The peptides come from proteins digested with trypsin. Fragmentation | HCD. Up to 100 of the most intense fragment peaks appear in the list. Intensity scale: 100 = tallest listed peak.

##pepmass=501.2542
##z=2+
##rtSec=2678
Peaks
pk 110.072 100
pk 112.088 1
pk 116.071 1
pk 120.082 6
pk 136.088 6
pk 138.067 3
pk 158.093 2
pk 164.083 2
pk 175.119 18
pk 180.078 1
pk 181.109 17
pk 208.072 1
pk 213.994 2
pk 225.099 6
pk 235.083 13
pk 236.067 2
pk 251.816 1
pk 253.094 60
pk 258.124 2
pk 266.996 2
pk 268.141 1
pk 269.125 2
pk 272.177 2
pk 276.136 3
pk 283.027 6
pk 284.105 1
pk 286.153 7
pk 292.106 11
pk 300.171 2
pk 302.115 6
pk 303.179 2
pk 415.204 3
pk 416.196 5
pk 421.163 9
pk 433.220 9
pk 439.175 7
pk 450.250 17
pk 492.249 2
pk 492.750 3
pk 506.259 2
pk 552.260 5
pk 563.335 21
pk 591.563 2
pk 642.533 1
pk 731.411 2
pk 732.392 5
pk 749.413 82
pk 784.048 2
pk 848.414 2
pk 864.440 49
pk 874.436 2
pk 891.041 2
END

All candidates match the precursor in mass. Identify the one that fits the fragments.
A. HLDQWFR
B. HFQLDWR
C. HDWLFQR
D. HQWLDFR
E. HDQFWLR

Choose C, HDWLFQR. Count the b and y ions that match: 2 for A, 2 for B, 9 for C, 2 for D and 4 for E.

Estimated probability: 0.99
Annotation: y1 (175.119); y2 (303.179); y3 (450.250); y4 (563.335); y5 (749.413); y6 (864.440); b2 (253.094); b3 (439.175); b4 (552.260); y1-NH3 (158.093); y2-NH3 (286.153); y3-NH3 (433.220); y5-NH3 (732.392); b2-H2O (235.083); b3-H2O (421.163); a2 (225.099); prec-H2O++ (492.249); internal-WL-CO (272.177); internal-FQ (276.136); internal-WL (300.171); internal-DW (302.115); immonium H (110.072); immonium R-NH3 (112.088); immonium F (120.082)